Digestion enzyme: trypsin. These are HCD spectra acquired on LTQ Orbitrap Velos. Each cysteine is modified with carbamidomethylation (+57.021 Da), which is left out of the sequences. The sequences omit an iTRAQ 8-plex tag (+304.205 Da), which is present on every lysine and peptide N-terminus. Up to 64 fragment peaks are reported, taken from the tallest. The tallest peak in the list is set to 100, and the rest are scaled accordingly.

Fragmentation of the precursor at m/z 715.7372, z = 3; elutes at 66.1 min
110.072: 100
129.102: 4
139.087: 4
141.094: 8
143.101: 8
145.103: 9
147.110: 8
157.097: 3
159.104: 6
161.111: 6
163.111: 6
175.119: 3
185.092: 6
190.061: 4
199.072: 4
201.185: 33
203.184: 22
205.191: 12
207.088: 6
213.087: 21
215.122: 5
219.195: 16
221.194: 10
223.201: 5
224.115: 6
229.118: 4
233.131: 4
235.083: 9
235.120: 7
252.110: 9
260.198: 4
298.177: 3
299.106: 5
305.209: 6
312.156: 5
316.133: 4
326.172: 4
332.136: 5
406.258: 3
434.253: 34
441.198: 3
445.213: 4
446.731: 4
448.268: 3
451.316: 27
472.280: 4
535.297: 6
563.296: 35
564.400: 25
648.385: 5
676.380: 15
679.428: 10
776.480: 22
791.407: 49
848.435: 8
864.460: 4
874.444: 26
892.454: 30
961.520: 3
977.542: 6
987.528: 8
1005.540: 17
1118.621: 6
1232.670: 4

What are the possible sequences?
EELDTLLNHPDIK
Confidence: confident
Not ruled out: nothing close

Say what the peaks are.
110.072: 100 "immonium H"
129.102: 4 "n/a"
139.087: 4 "n/a"
141.094: 8 "n/a"
143.101: 8 "n/a"
145.103: 9 "n/a"
147.110: 8 "n/a"
157.097: 3 "n/a"
159.104: 6 "n/a"
161.111: 6 "n/a"
163.111: 6 "n/a"
175.119: 3 "n/a"
185.092: 6 "int. PD-CO"
190.061: 4 "n/a"
199.072: 4 "n/a"
201.185: 33 "n/a"
203.184: 22 "n/a"
205.191: 12 "n/a"
207.088: 6 "n/a"
213.087: 21 "int. PD"
215.122: 5 "n/a"
219.195: 16 "n/a"
221.194: 10 "n/a"
223.201: 5 "n/a"
224.115: 6 "int. NH-CO"
229.118: 4 "int. LD"
233.131: 4 "n/a"
235.083: 9 "n/a"
235.120: 7 "int. HP"
252.110: 9 "int. NH"
260.198: 4 "n/a"
298.177: 3 "n/a"
299.106: 5 "n/a"
305.209: 6 "whole tag"
312.156: 5 "n/a"
316.133: 4 "n/a"
326.172: 4 "int. PDI"
332.136: 5 "n/a"
406.258: 3 "a1"
434.253: 34 "b1"
441.198: 3 "n/a"
445.213: 4 "n/a"
446.731: 4 "n/a"
448.268: 3 "y5-H2O++"
451.316: 27 "y1"
472.280: 4 "n/a"
535.297: 6 "a2"
563.296: 35 "b2"
564.400: 25 "y2"
648.385: 5 "a3"
676.380: 15 "b3"
679.428: 10 "y3"
776.480: 22 "y4"
791.407: 49 "b4"
848.435: 8 "n/a"
864.460: 4 "a5"
874.444: 26 "b5-H2O"
892.454: 30 "b5"
961.520: 3 "n/a"
977.542: 6 "a6"
987.528: 8 "b6-H2O"
1005.540: 17 "b6"
1118.621: 6 "b7"
1232.670: 4 "b8"

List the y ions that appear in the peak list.
y1, y2, y3 and y4.

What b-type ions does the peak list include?
b1, b2, b3, b4, b5, b6, b7 and b8.